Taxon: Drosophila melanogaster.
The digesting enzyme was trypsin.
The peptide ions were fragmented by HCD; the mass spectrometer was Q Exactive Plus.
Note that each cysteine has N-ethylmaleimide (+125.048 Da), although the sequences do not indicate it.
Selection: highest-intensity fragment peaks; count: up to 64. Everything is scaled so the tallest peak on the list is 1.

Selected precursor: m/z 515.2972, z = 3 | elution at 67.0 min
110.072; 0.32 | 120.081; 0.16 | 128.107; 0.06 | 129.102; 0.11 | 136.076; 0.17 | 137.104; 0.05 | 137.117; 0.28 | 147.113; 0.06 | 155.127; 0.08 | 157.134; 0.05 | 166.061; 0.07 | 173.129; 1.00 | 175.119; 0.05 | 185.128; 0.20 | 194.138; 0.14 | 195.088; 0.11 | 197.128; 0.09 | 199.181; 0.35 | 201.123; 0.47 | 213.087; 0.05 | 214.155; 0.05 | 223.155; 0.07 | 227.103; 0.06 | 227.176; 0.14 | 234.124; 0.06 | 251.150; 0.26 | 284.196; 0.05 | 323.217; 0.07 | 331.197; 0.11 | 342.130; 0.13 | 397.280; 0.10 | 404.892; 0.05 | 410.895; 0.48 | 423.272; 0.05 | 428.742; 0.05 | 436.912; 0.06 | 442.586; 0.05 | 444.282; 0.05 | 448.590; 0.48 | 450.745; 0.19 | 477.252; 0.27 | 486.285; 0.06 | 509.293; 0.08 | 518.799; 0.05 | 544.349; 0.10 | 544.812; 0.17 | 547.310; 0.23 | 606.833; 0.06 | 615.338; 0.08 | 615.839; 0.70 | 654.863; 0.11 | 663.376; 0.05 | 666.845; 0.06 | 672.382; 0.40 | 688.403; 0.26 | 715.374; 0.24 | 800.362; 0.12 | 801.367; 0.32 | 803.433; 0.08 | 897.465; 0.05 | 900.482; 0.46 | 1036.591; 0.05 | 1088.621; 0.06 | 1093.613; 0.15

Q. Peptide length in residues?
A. Residue count: 14.

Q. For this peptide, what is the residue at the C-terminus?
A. The residue is arginine (R).

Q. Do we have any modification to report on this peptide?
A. Yes - a heavy SILAC label on K6 and a heavy SILAC label on R14.

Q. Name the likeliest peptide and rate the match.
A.
#1 SILHGK(+8.01)PDGSFLVR(+10.01), very strong

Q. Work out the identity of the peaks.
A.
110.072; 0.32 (imm H) | 120.081; 0.16 (imm F) | 128.107; 0.06 (none) | 129.102; 0.11 (none) | 136.076; 0.17 (none) | 137.104; 0.05 (none) | 137.117; 0.28 (none) | 147.113; 0.06 (none) | 155.127; 0.08 (none) | 157.134; 0.05 (none) | 166.061; 0.07 (none) | 173.129; 1.00 (a2) | 175.119; 0.05 (none) | 185.128; 0.20 (y1) | 194.138; 0.14 (internal GK(+8.01)) | 195.088; 0.11 (internal HG) | 197.128; 0.09 (none) | 199.181; 0.35 (internal IL-CO) | 201.123; 0.47 (b2) | 213.087; 0.05 (internal PD) | 214.155; 0.05 (none) | 223.155; 0.07 (internal LH-CO) | 227.103; 0.06 (none) | 227.176; 0.14 (internal IL) | 234.124; 0.06 (none) | 251.150; 0.26 (internal LH) | 284.196; 0.05 (y2) | 323.217; 0.07 (none) | 331.197; 0.11 (internal HGK(+8.01)) | 342.130; 0.13 (none) | 397.280; 0.10 (y3) | 404.892; 0.05 (none) | 410.895; 0.48 (y11+++) | 423.272; 0.05 (none) | 428.742; 0.05 (b8++) | 436.912; 0.06 (none) | 442.586; 0.05 (none) | 444.282; 0.05 (internal LHGK(+8.01)) | 448.590; 0.48 (y12+++) | 450.745; 0.19 (y8++) | 477.252; 0.27 (none) | 486.285; 0.06 (y13+++) | 509.293; 0.08 (p-H2O+++) | 518.799; 0.05 (y9++) | 544.349; 0.10 (y4) | 544.812; 0.17 (none) | 547.310; 0.23 (y10++) | 606.833; 0.06 (y11-H2O++) | 615.338; 0.08 (none) | 615.839; 0.70 (y11++) | 654.863; 0.11 (none) | 663.376; 0.05 (y12-H2O++) | 666.845; 0.06 (none) | 672.382; 0.40 (y12++) | 688.403; 0.26 (y6) | 715.374; 0.24 (none) | 800.362; 0.12 (none) | 801.367; 0.32 (none) | 803.433; 0.08 (y7) | 897.465; 0.05 (none) | 900.482; 0.46 (y8) | 1036.591; 0.05 (y9) | 1088.621; 0.06 (none) | 1093.613; 0.15 (y10)